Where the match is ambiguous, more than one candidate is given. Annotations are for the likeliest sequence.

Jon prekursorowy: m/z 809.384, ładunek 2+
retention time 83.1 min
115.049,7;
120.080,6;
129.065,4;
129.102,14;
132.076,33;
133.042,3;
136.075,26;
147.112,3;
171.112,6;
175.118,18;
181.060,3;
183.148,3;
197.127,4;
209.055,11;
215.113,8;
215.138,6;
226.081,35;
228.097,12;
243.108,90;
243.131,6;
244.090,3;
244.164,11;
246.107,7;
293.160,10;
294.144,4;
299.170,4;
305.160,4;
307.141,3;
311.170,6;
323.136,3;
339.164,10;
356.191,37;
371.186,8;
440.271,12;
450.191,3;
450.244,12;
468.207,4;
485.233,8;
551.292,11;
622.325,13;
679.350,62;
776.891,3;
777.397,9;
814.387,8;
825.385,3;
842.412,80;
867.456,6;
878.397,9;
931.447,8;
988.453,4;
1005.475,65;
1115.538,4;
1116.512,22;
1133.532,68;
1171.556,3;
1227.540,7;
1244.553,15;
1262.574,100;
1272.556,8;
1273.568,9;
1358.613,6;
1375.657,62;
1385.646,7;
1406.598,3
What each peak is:
175.118 → y1
450.244 → y4
551.292 → y5
622.325 → y6
679.350 → y7
842.412 → y8
1005.475 → y9
1133.532 → y10
1262.574 → y11
1375.657 → y12
243.108 → b2
356.191 → b3
485.233 → b4
305.160 → y2-NH3
825.385 → y8-NH3
988.453 → y9-NH3
1116.512 → y10-NH3
1244.553 → y11-H2O
226.081 → b2-NH3
339.164 → b3-NH3
468.207 → b4-NH3
215.113 → a2
129.065 → internal GA
215.138 → internal IE-CO
243.131 → internal IE
120.080 → imm F
136.075 → imm Y
Shortlist:
* NQIEQYYGATGAFR (99%)
Calculated mass: 1616.7583 Da
Intensity explained: 75%
Cleavages seen: 10 of 13
Protein: MFI2 (MEDL_31881, A0A8S3SAT8)
Position in protein: 471-484
Residues the ladder does not order: N1-Q2, G11-F13

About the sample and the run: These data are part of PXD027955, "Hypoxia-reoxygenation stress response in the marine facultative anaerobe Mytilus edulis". Sample source (organism): Mytilus edulis. Sample details: material: digestive gland mitochondria; extract: phosphoprotein enrichment; treatment: normoxic control. Proteolysis was carried out with trypsin. Note that the instrument was Q Exactive.